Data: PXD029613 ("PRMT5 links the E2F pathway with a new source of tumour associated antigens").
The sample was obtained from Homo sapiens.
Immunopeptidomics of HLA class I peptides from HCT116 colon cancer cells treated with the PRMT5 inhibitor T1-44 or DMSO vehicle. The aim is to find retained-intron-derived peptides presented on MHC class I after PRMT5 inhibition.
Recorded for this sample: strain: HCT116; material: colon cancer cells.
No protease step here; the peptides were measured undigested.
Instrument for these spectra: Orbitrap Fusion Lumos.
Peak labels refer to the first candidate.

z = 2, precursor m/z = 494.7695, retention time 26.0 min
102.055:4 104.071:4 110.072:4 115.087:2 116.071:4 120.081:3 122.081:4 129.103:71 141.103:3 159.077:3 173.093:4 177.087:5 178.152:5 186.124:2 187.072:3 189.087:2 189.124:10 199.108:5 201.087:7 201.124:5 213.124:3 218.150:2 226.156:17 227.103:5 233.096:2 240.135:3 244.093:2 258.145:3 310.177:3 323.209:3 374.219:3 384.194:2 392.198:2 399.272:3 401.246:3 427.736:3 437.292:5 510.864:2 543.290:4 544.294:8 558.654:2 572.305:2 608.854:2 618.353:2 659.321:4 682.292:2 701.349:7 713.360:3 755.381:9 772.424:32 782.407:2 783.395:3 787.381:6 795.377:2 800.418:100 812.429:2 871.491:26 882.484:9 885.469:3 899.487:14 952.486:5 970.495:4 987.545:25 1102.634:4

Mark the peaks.
189.124 (y2), 258.145 (b2), 572.305 (b5), 701.349 (b6), 800.418 (b7), 899.487 (b8), 240.135 (b2-H2O), 782.407 (b7-H2O), 783.395 (b7-NH3), 392.198 (b7-NH3^2), 772.424 (a7), 871.491 (a8), 102.055 (imm(E))

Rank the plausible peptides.
KEKADEVVA
ID confidence: high